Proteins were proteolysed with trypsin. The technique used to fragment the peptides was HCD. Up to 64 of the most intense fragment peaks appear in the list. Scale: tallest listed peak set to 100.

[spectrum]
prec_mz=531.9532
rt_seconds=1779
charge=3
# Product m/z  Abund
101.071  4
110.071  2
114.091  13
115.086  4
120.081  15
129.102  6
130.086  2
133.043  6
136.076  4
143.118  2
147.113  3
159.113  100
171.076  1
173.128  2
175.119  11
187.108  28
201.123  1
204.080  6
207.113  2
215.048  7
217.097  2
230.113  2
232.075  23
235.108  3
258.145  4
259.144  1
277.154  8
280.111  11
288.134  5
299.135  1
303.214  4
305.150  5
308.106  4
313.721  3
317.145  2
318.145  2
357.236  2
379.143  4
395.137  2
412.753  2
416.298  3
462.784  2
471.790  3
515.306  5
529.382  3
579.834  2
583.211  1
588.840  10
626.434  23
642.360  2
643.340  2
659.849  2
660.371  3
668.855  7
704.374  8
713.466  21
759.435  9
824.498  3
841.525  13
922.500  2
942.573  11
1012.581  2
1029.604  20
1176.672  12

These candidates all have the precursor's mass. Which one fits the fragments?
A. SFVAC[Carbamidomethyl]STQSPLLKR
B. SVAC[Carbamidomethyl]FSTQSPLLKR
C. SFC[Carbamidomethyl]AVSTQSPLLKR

Option B, SVAC[Carbamidomethyl]FSTQSPLLKR. Matches (b and y ions) = 14 for A, 19 for B and 15 for C.

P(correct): 99%
Explained peaks: 101.071 Imm-Q | 120.081 Imm-F | 133.043 Imm-C(cam) | 159.113 a2 | 175.119 y1 | 187.108 b2 | 204.080 AC[Carbamidomethyl]-CO internal | 207.113 FS-CO internal | 217.097 FS-H2O internal | 230.113 TQ internal | 232.075 AC[Carbamidomethyl] internal | 235.108 FS internal | 258.145 b3 | 280.111 C[Carbamidomethyl]F-CO internal | 299.135 STQ-H2O internal | 303.214 y2 | 308.106 C[Carbamidomethyl]F internal | 313.721 y5^2 | 317.145 STQ internal | 357.236 y6^2 | 379.143 AC[Carbamidomethyl]F internal | 395.137 C[Carbamidomethyl]FS internal | 412.753 y7-NH3^2 | 416.298 y3 | 462.784 y8-H2O^2 | 471.790 y8^2 | 515.306 y9^2 | 529.382 y4 | 579.834 y10-H2O^2 | 588.840 y10^2 | 626.434 y5 | 659.849 y11-H2O^2 | 668.855 y11^2 | 704.374 y12^2 | 713.466 y6 | 824.498 y7-NH3 | 841.525 y7 | 942.573 y8 | 1012.581 y9-NH3 | 1029.604 y9 | 1176.672 y10